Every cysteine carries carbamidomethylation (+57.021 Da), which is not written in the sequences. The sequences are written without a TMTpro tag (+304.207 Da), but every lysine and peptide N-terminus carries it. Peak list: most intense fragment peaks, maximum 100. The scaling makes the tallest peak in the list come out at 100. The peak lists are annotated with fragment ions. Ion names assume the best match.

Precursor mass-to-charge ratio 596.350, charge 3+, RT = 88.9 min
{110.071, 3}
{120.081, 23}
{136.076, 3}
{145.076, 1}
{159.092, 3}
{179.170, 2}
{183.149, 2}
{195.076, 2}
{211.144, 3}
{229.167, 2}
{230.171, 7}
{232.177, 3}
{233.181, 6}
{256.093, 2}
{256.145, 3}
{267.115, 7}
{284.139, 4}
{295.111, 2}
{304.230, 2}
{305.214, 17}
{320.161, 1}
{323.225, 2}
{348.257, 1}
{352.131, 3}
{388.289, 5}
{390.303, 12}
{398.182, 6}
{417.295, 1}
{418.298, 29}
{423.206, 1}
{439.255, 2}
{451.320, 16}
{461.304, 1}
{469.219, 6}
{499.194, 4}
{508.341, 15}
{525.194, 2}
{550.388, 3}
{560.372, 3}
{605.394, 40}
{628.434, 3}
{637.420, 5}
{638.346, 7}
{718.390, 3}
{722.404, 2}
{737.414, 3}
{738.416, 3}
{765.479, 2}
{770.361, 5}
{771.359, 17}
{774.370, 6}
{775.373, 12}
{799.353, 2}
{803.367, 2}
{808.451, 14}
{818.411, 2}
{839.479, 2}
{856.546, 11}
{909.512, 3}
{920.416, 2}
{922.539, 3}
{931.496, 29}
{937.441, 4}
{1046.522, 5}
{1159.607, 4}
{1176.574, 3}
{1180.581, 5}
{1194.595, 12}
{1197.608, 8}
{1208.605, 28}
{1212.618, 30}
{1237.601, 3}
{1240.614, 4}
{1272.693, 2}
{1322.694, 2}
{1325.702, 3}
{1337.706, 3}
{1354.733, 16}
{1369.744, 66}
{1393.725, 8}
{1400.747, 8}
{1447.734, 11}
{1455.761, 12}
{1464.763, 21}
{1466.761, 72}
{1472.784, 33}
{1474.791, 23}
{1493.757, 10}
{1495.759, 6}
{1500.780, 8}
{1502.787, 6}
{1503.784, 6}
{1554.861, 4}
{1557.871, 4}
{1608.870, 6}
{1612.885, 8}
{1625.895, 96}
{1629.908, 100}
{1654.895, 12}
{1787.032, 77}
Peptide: unknown
Neutral mass: 1786.028 Da

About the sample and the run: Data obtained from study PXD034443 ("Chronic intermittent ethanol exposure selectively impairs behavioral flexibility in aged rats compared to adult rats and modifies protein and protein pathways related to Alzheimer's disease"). In terms of species, the sample is from Rattus norvegicus. The sample: material: hippocampus; time: aged (70 weeks old at start); tmt mix: ethanol gavage and water gavage rats; fraction: 20. Enzymatic digestion was performed using trypsin. Source instrument: Q Exactive HF.